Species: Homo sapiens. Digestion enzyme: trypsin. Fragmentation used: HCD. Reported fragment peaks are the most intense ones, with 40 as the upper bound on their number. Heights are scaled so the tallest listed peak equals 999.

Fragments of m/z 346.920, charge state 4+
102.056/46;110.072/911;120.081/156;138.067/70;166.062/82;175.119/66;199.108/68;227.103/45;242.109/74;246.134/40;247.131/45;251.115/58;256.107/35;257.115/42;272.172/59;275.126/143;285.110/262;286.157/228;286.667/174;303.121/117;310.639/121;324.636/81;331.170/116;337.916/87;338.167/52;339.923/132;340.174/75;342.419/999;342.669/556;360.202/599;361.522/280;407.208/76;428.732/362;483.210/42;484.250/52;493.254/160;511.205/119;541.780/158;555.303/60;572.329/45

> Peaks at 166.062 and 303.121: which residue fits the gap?
Delta = 137.059; match: histidine (H) (residue mass 137.059).

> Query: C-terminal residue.
Residue: arginine (R).

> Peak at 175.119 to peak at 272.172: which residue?
gap=97.053; residue=proline (P); residue mass=97.053

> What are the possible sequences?
[Formyl]-HHPEHFSGRPR (0.85)

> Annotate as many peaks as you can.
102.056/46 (immonium E);110.072/911 (immonium H);120.081/156 (immonium F);138.067/70 (a1);166.062/82 (b1);175.119/66 (y1);199.108/68 (int. PE-CO);227.103/45 (int. PE);242.109/74 (?);246.134/40 (?);247.131/45 (y8 4+);251.115/58 (?);256.107/35 (b4-H2O 2+);257.115/42 (?);272.172/59 (y2);275.126/143 (a2);285.110/262 (b2-H2O);286.157/228 (y7 3+);286.667/174 (y5 2+);303.121/117 (b2);310.639/121 (?);324.636/81 (b5-H2O 2+);331.170/116 (?);337.916/87 (?);338.167/52 (?);339.923/132 (?);340.174/75 (?);342.419/999 (p-H2O 4+);342.669/556 (p-H2O 4+ iso1);360.202/599 (y6 2+);361.522/280 (y9 3+);407.208/76 (y10 3+);428.732/362 (y7 2+);483.210/42 (?);484.250/52 (y8-H2O 2+);493.254/160 (y8 2+);511.205/119 (b4-H2O);541.780/158 (y9 2+);555.303/60 (y5-NH3);572.329/45 (y5)